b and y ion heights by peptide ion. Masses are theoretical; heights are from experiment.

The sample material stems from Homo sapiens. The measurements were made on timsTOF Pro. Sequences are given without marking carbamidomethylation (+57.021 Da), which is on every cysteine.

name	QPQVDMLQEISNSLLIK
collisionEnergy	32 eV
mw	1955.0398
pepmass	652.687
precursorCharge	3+
568.2726/0.177 "b5"
687.4399/0.566 "y6"
699.3130/0.814 "b6"
774.4720/0.885 "y7"
812.3971/0.743 "b7"
887.5560/1.000 "y8"
940.4557/0.363 "b8"
1016.5986/0.920 "y9"
1069.4983/0.690 "b9"
1144.6572/0.203 "y10"

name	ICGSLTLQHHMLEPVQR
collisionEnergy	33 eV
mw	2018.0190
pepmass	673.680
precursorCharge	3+
274.1220/0.619 "b2"
303.1775/0.516 "y2"
418.1755/0.274 "b4"
499.2987/0.698 "y4"
505.2660/0.056 "y8^2"
505.7580/0.456 "b9^2"
574.2875/0.344 "b10^2"
628.3413/0.335 "y5"
632.3073/0.358 "b6"
637.8248/0.340 "y10^2"
694.3668/0.191 "y11^2"
741.4254/0.316 "y6"
744.8906/0.088 "y12^2"
745.3913/0.577 "b7"
801.4327/0.726 "y13^2"
844.9487/0.354 "y14^2"
872.4658/1.000 "y7"
873.4499/0.484 "b8"
873.4594/0.860 "y15^2"
953.4747/0.540 "y16^2"
1009.5248/0.498 "y8"
1010.5088/0.498 "b9"
1146.5836/0.423 "y9"
1147.5677/0.223 "b10"
1274.6422/0.130 "y10"

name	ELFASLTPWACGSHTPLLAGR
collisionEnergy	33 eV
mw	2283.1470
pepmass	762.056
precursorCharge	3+
364.2267/0.639 "y7^2"
390.2024/0.398 "b3"
476.2722/0.534 "y9^2"
529.3456/0.283 "y5"
548.2715/0.267 "b5"
620.3168/0.581 "y12^2"
626.3984/0.461 "y6"
661.3555/0.293 "b6"
713.3564/0.288 "y13^2"
727.4461/0.314 "y7"
761.8828/1.000 "y14^2"
762.4033/0.241 "b7"
812.4067/0.602 "y15^2"
864.5050/0.147 "y8"
868.9487/0.937 "y16^2"
912.4647/0.487 "y17^2"
947.9833/0.597 "y18^2"
1021.5175/0.225 "y19^2"
1239.6262/0.099 "y12"
1425.7056/0.178 "y13"

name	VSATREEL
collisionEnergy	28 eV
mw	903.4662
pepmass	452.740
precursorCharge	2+
261.1445/0.243 "y2"
515.2936/0.123 "b5"
546.2882/0.036 "y4"
644.3362/0.080 "b6"
647.3359/0.199 "y5"
718.3730/0.636 "y6"
773.3788/0.062 "b7"
805.4050/1.000 "y7"

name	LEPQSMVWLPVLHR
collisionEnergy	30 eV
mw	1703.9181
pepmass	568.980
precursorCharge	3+
312.1779/0.654 "y2"
425.2619/0.478 "y3"
524.3303/0.667 "y4"
621.3831/0.723 "y5"
731.9030/1.000 "y12^2"
734.4672/0.321 "y6"
785.3862/0.321 "b7"
796.4243/0.415 "y13^2"
920.5465/0.572 "y7"
971.4655/0.403 "b8"
1019.6149/0.472 "y8"
1237.6874/0.157 "y10"

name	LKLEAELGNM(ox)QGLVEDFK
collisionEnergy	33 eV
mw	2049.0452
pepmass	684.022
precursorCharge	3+
294.1812/0.539 "y2"
409.2082/1.000 "y3"
484.3130/0.385 "b4"
538.2507/0.742 "y4"
555.3501/0.665 "b5"
558.2919/0.742 "b10^2"
627.2952/0.302 "y11^2"
637.3192/0.599 "y5"
650.8319/0.511 "b12^2"
683.8372/0.456 "y12^2"
684.3926/0.593 "b6"
750.4033/0.489 "y6"
797.4767/0.450 "b7"
807.4247/0.929 "y7"
854.4982/0.467 "b8"
935.4833/0.995 "y8"
968.5411/0.335 "b9"
1196.5616/0.236 "y10"
1243.6351/0.561 "b11"
1253.5830/0.313 "y11"

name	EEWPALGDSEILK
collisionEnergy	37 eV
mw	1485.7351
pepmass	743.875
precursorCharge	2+
259.0925/1.000 "b2"
373.2809/0.522 "y3"
445.1718/0.385 "b3"
542.2245/0.923 "b4"
589.3555/0.374 "y5"
704.3825/0.132 "y6"
726.3457/0.423 "b6"
761.4039/0.335 "y7"
783.3672/0.637 "b7"
874.4880/0.709 "y8"
898.3941/0.517 "b8"
945.5251/0.566 "y9"
1042.5779/0.824 "y10"

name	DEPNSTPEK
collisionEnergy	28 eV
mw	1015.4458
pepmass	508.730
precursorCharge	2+
276.1554/0.676 "y2"
373.2082/0.295 "y3"
474.2558/1.000 "y4"
561.2878/0.381 "y5"
675.3308/0.738 "y6"
772.3835/0.424 "y7"

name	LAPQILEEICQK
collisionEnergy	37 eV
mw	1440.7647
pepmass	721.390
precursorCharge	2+
435.2020/0.417 "y3"
523.3239/0.271 "b5"
548.2861/1.000 "y4"
636.4079/0.131 "b6"
677.3287/0.638 "y5"
806.3713/0.281 "y6"
894.4931/0.211 "b8"
919.4553/0.663 "y7"
1007.5771/0.382 "b9"
1032.5394/0.101 "y8"
1160.5980/0.292 "y9"
1257.6508/0.286 "y10"

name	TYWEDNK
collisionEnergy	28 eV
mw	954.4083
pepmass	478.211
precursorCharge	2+
261.1557/0.469 "y2"
376.1827/1.000 "y3"
505.2253/0.212 "y4"
691.3046/0.743 "y5"
854.3679/0.496 "y6"

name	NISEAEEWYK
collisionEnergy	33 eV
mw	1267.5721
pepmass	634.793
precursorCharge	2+
228.1343/0.237 "b2"
310.1761/0.267 "y2"
315.1663/0.198 "b3"
496.2554/0.319 "y3"
625.2980/0.504 "y4"
754.3406/0.331 "y5"
825.3777/0.538 "y6"
954.4203/0.422 "y7"
1041.4524/1.000 "y8"